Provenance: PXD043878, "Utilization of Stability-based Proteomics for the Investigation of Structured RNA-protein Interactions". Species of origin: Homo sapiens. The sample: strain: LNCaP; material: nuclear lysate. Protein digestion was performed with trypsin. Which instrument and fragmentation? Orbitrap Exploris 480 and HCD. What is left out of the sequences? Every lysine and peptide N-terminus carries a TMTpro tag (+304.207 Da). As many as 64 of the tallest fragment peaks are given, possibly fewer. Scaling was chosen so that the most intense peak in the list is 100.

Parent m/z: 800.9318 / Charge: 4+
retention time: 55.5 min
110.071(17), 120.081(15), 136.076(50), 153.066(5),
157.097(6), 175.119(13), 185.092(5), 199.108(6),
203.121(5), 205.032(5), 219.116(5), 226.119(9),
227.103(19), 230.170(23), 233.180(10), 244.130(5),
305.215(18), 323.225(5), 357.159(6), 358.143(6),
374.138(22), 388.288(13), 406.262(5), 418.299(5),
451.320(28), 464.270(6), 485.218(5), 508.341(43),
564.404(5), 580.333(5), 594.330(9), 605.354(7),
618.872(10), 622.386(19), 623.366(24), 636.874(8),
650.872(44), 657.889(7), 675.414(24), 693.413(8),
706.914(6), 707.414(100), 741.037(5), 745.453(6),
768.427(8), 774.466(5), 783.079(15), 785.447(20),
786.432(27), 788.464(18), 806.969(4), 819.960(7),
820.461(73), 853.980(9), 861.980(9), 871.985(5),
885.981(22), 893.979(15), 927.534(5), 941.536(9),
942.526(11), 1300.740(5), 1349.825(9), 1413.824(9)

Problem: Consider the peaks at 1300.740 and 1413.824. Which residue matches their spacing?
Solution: Observed difference: 113.084. Matching residue: leucine or isoleucine (L/I). Residue mass: 113.084.

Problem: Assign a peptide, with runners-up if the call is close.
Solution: THLRDM(+15.99)IILPEM(+15.99)VGSMVGVYNGK, probability 0.90 or THLRDM(+15.99)IILPEMVGSM(+15.99)VGVYNGK, probability 0.05
The peaks do not settle the modification site.

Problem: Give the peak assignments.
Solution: 110.07 imm H, 136.08 imm Y, 157.10 int. VG, 199.11 int. PE-CO, 226.12 int. VGS-H2O, 227.10 int. PE, 244.13 int. VGS, 305.22 cleaved tag, 374.14 int. PEM(+15.99), 406.26 b(1), 451.32 y(1), 464.27 b(5)++, 508.34 y(2), 594.33 b(7)++, 605.35 y(3)-NH3, 622.39 y(3), 650.87 b(8)++, 707.41 b(9)++, 768.43 y(4)-NH3, 785.45 y(4), 820.46 b(11)++, 893.98 b(12)++, 927.53 b(5), 941.54 y(6), 1300.74 b(8), 1349.83 b(9)-CH4SO, 1413.82 b(9)

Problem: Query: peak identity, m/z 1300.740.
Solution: The ion b(8) gives the peak at m/z 1300.740; it corresponds to the first 8 residues (THLRDMII), charge 1+.

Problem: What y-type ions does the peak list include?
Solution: y1, y2, y3, y4 and y6.